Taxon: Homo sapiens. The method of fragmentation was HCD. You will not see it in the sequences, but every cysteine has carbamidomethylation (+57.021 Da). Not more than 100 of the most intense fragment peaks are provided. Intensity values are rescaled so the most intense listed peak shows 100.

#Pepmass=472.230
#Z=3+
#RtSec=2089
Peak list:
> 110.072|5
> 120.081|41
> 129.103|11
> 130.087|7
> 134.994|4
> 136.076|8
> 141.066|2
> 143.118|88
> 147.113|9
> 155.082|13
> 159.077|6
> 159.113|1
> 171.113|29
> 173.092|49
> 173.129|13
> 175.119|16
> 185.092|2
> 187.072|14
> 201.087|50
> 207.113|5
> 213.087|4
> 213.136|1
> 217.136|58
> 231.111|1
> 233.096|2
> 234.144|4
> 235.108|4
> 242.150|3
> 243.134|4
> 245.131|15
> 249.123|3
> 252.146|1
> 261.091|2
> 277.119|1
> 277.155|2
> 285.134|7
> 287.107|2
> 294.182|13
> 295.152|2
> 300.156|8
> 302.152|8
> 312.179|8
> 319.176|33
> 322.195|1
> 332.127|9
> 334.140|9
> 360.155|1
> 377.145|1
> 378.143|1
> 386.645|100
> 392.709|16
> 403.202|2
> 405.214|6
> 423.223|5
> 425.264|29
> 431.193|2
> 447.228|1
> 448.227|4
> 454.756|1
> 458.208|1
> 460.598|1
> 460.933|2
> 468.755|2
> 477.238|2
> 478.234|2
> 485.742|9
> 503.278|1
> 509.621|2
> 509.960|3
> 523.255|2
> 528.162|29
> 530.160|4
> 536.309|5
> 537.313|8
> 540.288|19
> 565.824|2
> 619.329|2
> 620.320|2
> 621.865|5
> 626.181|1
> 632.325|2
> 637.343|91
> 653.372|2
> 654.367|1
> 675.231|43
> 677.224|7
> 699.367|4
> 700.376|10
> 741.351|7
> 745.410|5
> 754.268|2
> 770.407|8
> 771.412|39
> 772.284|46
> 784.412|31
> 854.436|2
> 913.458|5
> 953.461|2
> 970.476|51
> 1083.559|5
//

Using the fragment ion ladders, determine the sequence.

The precursor, m/z 472.230 with charge state 3+, has neutral mass 1413.668 Da.

y ladder (C-terminus first), start = water + proton (19.018):
y1 175.119: +156.101 = R
y2 312.179: +137.060 = H
y3 425.264: +113.085 = L/I
y4 540.288: +115.024 = D
y5 637.343: +97.055 = P
y6 784.412: +147.069 = F
y7 913.458: +129.046 = E
y8 970.476: +57.018 = G
y9 1083.559: +113.083 = L/I
Delta mass, final y ion to intact peptide (MH+): 331.12 = an unassigned stretch

b series (read from the N-terminus; start 1.007, a proton):
b2 201.087: +200.080 = perhaps A + E (order unknown)
b3 332.127: +131.040 = M

The steps fix {200.080}MLGEFPDLHR, where a mass stands for residues that they leave open. Each L may be isoleucine.

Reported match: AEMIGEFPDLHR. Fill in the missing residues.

AE accounts for the 200.080 gap (calc. 200.080).
Peptide mass: 1413.671 Da (calculated).

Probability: 0.99
Peak annotations: 110.07 (imm. H), 120.08 (imm. F), 173.09 (a2), 175.12 (y1), 201.09 (b2), 213.14 (y3++), 295.15 (y2-NH3), 300.16 (internal-IGE), 302.15 (internal-MIG), 312.18 (y2), 319.18 (y5++), 332.13 (b3), 334.14 (internal-GEF), 360.16 (internal-FPD), 392.71 (y6++), 425.26 (y3), 431.19 (internal-EMIG), 447.23 (internal-IGEF), 448.23 (y7-H2O++), 485.74 (y8++), 540.29 (y4), 619.33 (y5-H2O), 620.32 (y5-NH3), 637.34 (y5), 784.41 (y6), 913.46 (y7), 970.48 (y8), 1083.56 (y9)